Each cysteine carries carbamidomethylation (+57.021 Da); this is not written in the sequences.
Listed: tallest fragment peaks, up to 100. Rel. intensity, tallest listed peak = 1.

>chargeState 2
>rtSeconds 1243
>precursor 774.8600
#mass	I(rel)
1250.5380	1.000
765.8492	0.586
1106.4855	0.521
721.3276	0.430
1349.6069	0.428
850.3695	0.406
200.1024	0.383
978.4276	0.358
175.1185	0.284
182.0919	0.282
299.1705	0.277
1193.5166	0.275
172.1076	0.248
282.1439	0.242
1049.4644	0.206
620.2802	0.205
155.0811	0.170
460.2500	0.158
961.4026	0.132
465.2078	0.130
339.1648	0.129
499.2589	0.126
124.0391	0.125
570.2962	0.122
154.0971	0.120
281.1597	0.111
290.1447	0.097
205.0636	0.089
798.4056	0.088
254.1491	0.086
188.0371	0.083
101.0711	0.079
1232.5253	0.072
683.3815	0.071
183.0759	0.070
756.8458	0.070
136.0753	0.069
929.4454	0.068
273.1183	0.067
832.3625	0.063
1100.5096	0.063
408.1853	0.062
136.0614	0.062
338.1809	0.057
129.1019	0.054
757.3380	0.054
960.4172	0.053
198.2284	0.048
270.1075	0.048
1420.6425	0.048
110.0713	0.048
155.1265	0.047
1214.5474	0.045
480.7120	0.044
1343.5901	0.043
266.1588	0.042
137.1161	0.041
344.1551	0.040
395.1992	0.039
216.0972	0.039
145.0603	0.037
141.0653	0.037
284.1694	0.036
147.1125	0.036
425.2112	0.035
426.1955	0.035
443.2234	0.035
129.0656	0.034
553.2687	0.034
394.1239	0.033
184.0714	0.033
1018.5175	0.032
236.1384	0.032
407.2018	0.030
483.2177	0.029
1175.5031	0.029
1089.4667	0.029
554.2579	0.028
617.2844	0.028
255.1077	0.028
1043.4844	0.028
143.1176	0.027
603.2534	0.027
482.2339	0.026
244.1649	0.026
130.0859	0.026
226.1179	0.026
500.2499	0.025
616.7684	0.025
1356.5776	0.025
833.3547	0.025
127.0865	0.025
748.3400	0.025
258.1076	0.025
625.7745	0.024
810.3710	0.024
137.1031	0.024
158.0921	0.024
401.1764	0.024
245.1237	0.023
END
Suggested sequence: QAVGSGAQETCGLDR
Posterior probability: 0.90
Other contenders: none
Molecular formula: C60H101N21O25S
Theoretical neutral mass: 1547.6998 Da
Explained intensity: 75%
Measured neutral mass: 1547.705 Da
Peak identities: y1 175.1185, y2 290.1447, y4 460.2500, y5 620.2802, y6 721.3276, y7 850.3695, y8 978.4276, y9 1049.4644, y10 1106.4855, y11 1193.5166, y12 1250.5380, y12 2+ 625.7745, y13 1349.6069, y14 1420.6425, b2 200.1024, b3 299.1705, b5 443.2234, b6 500.2499, b11 1089.4667, y1-NH3 158.0921, y2-NH3 273.1183, y5-NH3 603.2534, y7-H2O 832.3625, y8-H2O 960.4172, y8-NH3 961.4026, y8-H2O 2+ 480.7120, y11-H2O 1175.5031, y12-H2O 1232.5253, y12-H2O 2+ 616.7684, b2-H2O 182.0919, b2-NH3 183.0759, b3-H2O 281.1597, b3-NH3 282.1439, b4-H2O 338.1809, b4-NH3 339.1648, b5-H2O 425.2112, b5-NH3 426.1955, b6-H2O 482.2339, b6-NH3 483.2177, b7-H2O 553.2687, b7-NH3 554.2579, b9-H2O 810.3710, b14-H2O 1356.5776, a1 101.0711, a2 172.1076, parent-H2O 2+ 765.8492, internal GA 129.0656, internal GS 145.0603, internal SGA 216.0972, internal QE 258.1076, internal SGAQ 344.1551

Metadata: The sample originates from Homo sapiens. Recorded for this sample: strain: HEK293; material: cells; extract: total proteome; method: SILAC labelling; fraction: 07. Proteolysis was carried out with trypsin. Fragmentation method: HCD.